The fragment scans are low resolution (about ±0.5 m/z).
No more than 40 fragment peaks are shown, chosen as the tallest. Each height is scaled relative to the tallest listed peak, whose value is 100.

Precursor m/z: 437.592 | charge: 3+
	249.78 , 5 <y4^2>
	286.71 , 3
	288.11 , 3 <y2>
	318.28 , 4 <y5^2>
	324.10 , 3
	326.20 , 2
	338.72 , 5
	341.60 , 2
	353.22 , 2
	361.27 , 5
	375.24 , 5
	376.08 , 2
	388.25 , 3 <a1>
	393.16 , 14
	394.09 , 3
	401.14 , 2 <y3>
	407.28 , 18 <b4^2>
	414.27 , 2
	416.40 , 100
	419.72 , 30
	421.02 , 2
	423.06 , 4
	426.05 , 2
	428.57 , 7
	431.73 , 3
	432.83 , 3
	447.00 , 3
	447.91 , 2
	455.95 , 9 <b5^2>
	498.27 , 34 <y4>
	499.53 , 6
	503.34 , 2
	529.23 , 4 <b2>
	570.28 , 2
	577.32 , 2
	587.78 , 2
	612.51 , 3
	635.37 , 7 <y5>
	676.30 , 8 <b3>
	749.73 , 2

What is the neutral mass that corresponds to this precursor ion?
Neutral mass: 1309.754 Da; formula: (m/z − 1.00728) × 3.

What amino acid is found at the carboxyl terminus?
R, that is, arginine.

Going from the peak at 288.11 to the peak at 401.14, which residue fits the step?
The spacing comes out at 113.03. That corresponds to leucine or isoleucine (L/I), residue mass 113.08.

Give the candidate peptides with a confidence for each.
[TMT6plex]-WLM[Oxidation]HPLLR (prob. 99%)

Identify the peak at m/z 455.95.
m/z 455.95 is identified as b5^2, representing the first 5 residues (WLMHP), charge 2+.